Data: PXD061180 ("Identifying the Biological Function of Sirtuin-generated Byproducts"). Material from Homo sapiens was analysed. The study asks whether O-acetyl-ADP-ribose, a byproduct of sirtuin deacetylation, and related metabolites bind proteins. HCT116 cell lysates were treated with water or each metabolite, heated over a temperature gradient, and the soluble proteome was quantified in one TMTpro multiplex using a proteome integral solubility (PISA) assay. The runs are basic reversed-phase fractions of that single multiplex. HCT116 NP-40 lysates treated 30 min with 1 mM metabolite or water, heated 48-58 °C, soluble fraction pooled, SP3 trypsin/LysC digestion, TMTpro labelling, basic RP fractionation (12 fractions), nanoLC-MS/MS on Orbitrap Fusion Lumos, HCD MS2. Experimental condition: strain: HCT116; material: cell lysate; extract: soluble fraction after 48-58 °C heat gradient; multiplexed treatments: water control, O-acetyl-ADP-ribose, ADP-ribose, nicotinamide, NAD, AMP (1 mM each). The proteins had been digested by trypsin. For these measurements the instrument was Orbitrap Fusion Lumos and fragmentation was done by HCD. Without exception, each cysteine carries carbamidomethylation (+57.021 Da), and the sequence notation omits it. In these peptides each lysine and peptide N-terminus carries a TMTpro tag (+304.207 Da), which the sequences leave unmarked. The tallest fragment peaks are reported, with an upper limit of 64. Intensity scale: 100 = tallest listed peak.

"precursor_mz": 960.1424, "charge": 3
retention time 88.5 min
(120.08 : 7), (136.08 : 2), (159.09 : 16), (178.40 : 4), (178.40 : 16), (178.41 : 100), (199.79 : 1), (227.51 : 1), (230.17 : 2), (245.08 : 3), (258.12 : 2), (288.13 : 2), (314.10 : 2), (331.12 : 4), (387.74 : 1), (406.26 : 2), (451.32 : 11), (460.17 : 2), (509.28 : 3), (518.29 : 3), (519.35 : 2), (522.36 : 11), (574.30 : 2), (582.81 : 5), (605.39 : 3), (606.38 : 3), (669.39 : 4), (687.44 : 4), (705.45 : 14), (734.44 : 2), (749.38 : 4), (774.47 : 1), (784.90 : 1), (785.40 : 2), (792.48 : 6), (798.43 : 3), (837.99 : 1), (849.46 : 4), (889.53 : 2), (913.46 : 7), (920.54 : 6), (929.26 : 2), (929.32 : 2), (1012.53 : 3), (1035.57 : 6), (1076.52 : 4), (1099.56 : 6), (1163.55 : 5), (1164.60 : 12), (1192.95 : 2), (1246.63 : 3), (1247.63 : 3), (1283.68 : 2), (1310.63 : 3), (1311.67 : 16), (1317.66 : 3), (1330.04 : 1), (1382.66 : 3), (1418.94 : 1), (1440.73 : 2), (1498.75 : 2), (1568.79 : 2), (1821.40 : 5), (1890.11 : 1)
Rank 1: TLSVSQDEFWAFSYDEM(ox)AK
Chance of being right: 99%
Close rivals: none in contention
Modified residues: oxidation on M17 | Molecular formula: C118[13C]14H194N24[15N]4O41S | Calculated mass: 2877.4028 Da | Bond coverage: 17 of 18 | Protein match: Lysosomal acid lipase/cholesteryl ester hydrolase (LIPA, P38571) | Location: 131-149
Fragment ions:
ion	m/z
immonium F	120.08
immonium Y	136.08
immonium W	159.09
int DE	245.08
int WA	258.12
int SQD	331.12
b1	406.26
y1	451.32
int SQDE	460.17
b2	519.35
y2	522.36
y3-CH4SO	605.39
b3	606.38
y3	669.39
b4-H2O	687.44
b4	705.45
b5-H2O	774.47
b5	792.48
y4	798.43
y5-CH4SO	849.46
y5	913.46
b6	920.54
y6-CH4SO	1012.53
b7	1035.57
y6	1076.52
y7-CH4SO	1099.56
y7	1163.55
b8	1164.60
y8-CH4SO	1246.63
y8-CH4SO M+1	1247.63
a9	1283.68
y8	1310.63
b9	1311.67
y9-CH4SO	1317.66
b11	1568.79